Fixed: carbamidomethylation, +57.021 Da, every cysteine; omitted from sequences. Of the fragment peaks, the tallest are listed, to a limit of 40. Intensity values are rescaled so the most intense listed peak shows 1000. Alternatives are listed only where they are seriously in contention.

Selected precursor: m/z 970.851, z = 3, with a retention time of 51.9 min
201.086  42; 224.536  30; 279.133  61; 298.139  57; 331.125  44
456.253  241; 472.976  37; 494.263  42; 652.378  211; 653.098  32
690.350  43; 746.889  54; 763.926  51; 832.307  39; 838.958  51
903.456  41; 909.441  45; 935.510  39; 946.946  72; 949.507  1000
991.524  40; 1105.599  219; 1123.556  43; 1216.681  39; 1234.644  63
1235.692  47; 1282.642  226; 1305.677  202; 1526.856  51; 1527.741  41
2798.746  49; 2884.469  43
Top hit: EAFPDRPLLQDPLLAEGVPAEPVPPSR
How sure: good
Chemical formula: C132H208N34O40; Monoisotopic mass: 2909.5287 Da; Explained intensity: 76%; Cleavages seen: 10 of 26; Source protein: Serine/threonine-protein phosphatase PGAM5, mitochondrial (TGGT1_222910, A0A125YIL9); Protein positions: 358-384; Organism: Toxoplasma gondii; Observed mass: 2909.531 Da; Stretches of unproven order: E1-A2, F3-D11, G17-V18, P19-E21, P22-V23, P24-R27
Annotated peaks: b_2 (201.086), internal-PAE (298.139), y_4 (456.253), internal-PAEPV (494.263), y_6 (652.378), b_12^2 (690.350), b_13^2 (746.889), b_15^2 (838.958), b_8-NH3 (909.441), y_9 (949.507), y_11 (1105.599), y_12 (1234.644), b_11 (1282.642), y_13 (1305.677)

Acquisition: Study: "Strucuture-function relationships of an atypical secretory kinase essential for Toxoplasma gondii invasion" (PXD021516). The sample was obtained from Toxoplasma gondii GT1. RON4 immunoprecipitate run into SDS-PAGE gel, in-gel trypsin digestion, nanoLC (Easy nLC 1000, C18) on Q Exactive Plus Orbitrap. The proteins underwent trypsin digestion. Acquisition instrument: Q Exactive Plus.